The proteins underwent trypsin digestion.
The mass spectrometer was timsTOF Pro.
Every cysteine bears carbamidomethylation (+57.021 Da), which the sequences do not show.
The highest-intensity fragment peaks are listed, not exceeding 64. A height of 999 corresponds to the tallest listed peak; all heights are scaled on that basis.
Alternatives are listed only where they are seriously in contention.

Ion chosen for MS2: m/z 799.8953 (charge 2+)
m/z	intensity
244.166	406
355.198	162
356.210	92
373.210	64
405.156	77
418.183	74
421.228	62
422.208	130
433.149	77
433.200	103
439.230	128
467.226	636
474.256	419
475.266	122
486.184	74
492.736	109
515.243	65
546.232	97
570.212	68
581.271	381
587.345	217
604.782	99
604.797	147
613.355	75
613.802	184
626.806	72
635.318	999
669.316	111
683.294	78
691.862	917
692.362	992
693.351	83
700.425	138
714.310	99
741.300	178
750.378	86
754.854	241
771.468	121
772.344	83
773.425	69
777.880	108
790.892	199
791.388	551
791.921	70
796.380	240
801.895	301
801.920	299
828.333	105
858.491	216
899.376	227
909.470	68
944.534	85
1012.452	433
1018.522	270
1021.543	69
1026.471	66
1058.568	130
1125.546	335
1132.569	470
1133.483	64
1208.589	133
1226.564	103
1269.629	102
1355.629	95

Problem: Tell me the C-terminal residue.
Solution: The residue is lysine (K).

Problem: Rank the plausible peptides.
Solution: TDIHNCSALITEPK
Est. probability: 0.99

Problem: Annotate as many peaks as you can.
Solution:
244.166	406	y2
355.198	162	y3-H2O
356.210	92	unassigned
373.210	64	y3
405.156	77	unassigned
418.183	74	unassigned
421.228	62	unassigned
422.208	130	unassigned
433.149	77	internal NCSA
433.200	103	unassigned
439.230	128	a4
467.226	636	b4
474.256	419	y4
475.266	122	unassigned
486.184	74	unassigned
492.736	109	unassigned
515.243	65	unassigned
546.232	97	unassigned
570.212	68	unassigned
581.271	381	b5
587.345	217	y5
604.782	99	unassigned
604.797	147	b11-H2O^2
613.355	75	unassigned
613.802	184	b11^2
626.806	72	y11-NH3^2
635.318	999	y11^2
669.316	111	b12-H2O^2
683.294	78	unassigned
691.862	917	y12^2
692.362	992	y12^2+i
693.351	83	unassigned
700.425	138	y6
714.310	99	unassigned
741.300	178	b6
750.378	86	unassigned
754.854	241	unassigned
771.468	121	y7
772.344	83	unassigned
773.425	69	unassigned
777.880	108	unassigned
790.892	199	precursor-H2O^2
791.388	551	precursor-NH3^2
791.921	70	unassigned
796.380	240	unassigned
801.895	301	unassigned
801.920	299	unassigned
828.333	105	b7
858.491	216	y8
899.376	227	b8
909.470	68	unassigned
944.534	85	unassigned
1012.452	433	b9
1018.522	270	y9
1021.543	69	unassigned
1026.471	66	unassigned
1058.568	130	unassigned
1125.546	335	b10
1132.569	470	y10
1133.483	64	unassigned
1208.589	133	b11-H2O
1226.564	103	unassigned
1269.629	102	y11
1355.629	95	b12

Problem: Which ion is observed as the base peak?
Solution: m/z 635.318 = y11^2; the last 11 residues (HNCSALITEPK), charge 2+.

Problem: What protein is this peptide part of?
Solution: Uncharacterized protein (EDS130_LOCUS3207, A0A813QJQ3, Adineta ricciae), residues 1044 to 1057 (not unique: other genes encoding it, 3).

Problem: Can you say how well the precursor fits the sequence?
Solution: Calculated m/z: 799.8958; error: -0.6 ppm.